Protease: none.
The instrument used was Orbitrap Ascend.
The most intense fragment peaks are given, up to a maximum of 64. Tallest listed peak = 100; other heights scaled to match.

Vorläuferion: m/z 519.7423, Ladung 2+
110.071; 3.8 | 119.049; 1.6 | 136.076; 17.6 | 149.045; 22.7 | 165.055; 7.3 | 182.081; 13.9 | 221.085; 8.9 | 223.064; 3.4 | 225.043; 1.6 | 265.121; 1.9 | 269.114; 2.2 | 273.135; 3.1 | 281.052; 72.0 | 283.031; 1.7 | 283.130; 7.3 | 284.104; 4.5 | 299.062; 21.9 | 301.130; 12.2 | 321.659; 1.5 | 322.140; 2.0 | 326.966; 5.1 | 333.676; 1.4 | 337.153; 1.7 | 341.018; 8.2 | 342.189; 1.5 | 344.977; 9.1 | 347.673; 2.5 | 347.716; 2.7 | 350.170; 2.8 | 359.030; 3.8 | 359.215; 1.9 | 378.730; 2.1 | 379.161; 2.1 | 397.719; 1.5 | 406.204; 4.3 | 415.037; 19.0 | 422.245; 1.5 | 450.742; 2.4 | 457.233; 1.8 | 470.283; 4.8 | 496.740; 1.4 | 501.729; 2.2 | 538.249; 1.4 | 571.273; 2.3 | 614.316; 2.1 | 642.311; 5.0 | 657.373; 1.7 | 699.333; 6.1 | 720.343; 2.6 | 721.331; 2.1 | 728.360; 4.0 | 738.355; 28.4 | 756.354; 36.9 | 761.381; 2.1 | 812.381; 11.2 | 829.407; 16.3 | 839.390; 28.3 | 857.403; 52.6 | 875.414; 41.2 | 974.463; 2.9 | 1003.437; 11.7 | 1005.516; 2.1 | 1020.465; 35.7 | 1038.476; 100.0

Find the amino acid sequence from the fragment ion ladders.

The precursor, m/z 519.7423 with charge state 2+, has neutral mass 1037.470 Da.

From a start of water plus a proton (19.018), the y ions read from the C-terminal end:
y1 182.081: +163.063 = Y
y2 283.130: +101.049 = T
y(n) 738.355: +455.225 = a gap that this step does not resolve
y(n) 875.414: +137.059 = H
Interval from the last y ion to the full peptide (MH+): 163.06 = Y

b ions: N-terminus first, starting mass one proton (1.007):
b2 301.130: +300.123 = possibly H + Y, or N + W (order not shown)
b3 457.233: +156.103 = R
b4 571.273: +114.040 = N
b5 642.311: +71.038 = A
b6 699.333: +57.022 = G
b7 756.354: +57.021 = G
b8 857.403: +101.049 = T
Spacing between the final b ion and MH+ minus water: 163.06 = Y

The spectrum is assigned to YHRNAGGTY, calculated mass 1037.468 Da.

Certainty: 0.99
Ion assignments: p at 1038.48, b8 at 857.40, y8 at 875.41, b7 at 756.35, y7 at 738.36, b8-H2O at 839.39, imm(Y) at 136.08, a8 at 829.41, y1 at 182.08, b2 at 301.13, y2 at 283.13, b6 at 699.33, b5 at 642.31, a7 at 728.36, imm(H) at 110.07, a2 at 273.14, b6++ at 350.17, y7-H2O at 720.34, b4 at 571.27, y4-H2O at 379.16, a5 at 614.32, y7-NH3 at 721.33, y3-H2O at 322.14, y2-H2O at 265.12, b3 at 457.23, internal RNA at 342.19, b5++ at 321.66